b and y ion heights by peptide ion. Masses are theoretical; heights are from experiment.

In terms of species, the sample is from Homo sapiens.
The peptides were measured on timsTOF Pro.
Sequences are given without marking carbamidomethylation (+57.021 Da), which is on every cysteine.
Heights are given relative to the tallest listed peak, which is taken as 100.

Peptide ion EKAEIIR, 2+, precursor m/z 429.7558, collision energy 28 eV
288.203 35 y_2
329.182 29 b_3
401.287 36 y_3
530.330 31 y_4
601.367 100 y_5
729.462 32 y_6

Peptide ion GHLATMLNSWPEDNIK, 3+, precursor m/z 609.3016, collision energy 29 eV
306.152 73 b_6++
358.185 56 y_6++
463.232 76 b_9++
480.257 50 b_5
611.297 51 b_6
618.309 39 y_5
715.362 100 y_6
724.348 46 y_12++
724.381 29 b_7
838.424 74 b_8
901.441 27 y_7
925.456 62 b_9
1102.516 35 y_9

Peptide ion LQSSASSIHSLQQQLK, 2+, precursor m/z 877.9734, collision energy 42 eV
242.150 100 b_2
329.182 76 b_3
416.214 52 b_4
644.373 39 y_5
661.315 39 b_7
757.457 52 y_6
774.399 42 b_8
844.489 41 y_7
911.458 47 b_9
981.548 79 y_8
1181.664 68 y_10
1239.633 43 b_12
1268.696 16 y_11
1513.797 54 y_14

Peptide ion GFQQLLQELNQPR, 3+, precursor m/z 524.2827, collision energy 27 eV
314.182 74 y_5++
333.156 52 b_3
400.230 64 y_3
461.214 60 b_4
514.273 100 y_4
574.298 55 b_5
627.357 86 y_5
756.400 63 y_6
757.410 68 y_12++
884.458 51 y_7
944.484 41 b_8
1057.568 91 b_9

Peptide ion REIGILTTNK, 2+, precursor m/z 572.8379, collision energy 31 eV
362.203 61 y_3
456.257 72 b_4
463.251 35 y_4
569.341 51 b_5
682.425 92 b_6
689.419 60 y_6
746.441 37 y_7
783.472 100 b_7
859.525 20 y_8
884.520 76 b_8
998.563 47 b_9